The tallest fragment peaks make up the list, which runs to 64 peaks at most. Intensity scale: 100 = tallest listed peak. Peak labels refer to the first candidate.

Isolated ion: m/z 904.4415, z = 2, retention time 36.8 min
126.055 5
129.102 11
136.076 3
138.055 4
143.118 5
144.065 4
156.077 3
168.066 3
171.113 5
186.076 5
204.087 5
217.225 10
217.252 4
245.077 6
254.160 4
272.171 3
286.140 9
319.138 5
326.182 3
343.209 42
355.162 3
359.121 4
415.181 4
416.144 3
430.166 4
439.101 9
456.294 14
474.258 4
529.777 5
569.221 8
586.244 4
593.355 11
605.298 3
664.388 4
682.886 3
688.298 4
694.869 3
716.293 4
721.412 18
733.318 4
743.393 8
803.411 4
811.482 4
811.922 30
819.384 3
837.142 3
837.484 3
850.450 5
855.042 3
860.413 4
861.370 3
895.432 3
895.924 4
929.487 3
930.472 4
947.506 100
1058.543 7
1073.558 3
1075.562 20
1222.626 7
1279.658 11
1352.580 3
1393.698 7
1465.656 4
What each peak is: {"343.209": "y3 +PRA", "456.294": "y4 +L", "593.355": "y5 +H", "664.388": "y6 +A", "721.412": "y7 +G", "850.450": "y8 +E", "947.506": "y9 +P", "474.258": "y9²⁺", "1075.562": "y10 +Q", "1222.626": "y11 +F", "1279.658": "y12 +G", "1393.698": "y13 +N", "819.384": "y15²⁺ +DE", "171.113": "b2 +VA", "286.140": "b3 +D", "415.181": "b4 +E", "586.244": "b6 +NG", "733.318": "b7 +F", "861.370": "b8 +Q", "1352.580": "b13", "1465.656": "b14 +L", "326.182": "y3-NH3", "929.487": "y9-H2O", "930.472": "y9-NH3", "1058.543": "y10-NH3", "529.777": "y10-NH3²⁺", "569.221": "b6-NH3", "716.293": "b7-NH3", "143.118": "a2", "895.432": "p-H2O²⁺", "895.924": "p-NH3²⁺", "245.077": "int. DE", "254.160": "int. PR", "319.138": "int. NGF", "355.162": "int. QPE", "359.121": "int. DEN", "416.144": "int. DENG"}
Likeliest peptide: VADENGFQPEGAHLPRA [99%]
Modifications: none; Precursor error: +2.0 ppm; Matched intensity: 70%; Cleavages seen: 13 of 16; Protein match: Uncharacterized protein (HERILL_LOCUS6159, A0A7R8UM20); Location: 89-105; Organism: Hermetia illucens; Observed mass: 1806.868 Da; Order not fixed by the main ion series: V1-A2, P15-A17

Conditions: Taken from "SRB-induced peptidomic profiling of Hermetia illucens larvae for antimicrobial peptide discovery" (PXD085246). The sample was taken from Hermetia illucens. Conditions of this sample: material: whole larvae; time: fifth-instar larvae, 24 h after challenge; treatment: untreated control; extract: 8 M urea lysate, ultrafiltration filtrate (peptides). Undigested sample; no protease applied. The fragmentation method was HCD, and the measurements were made on Q Exactive HF-X.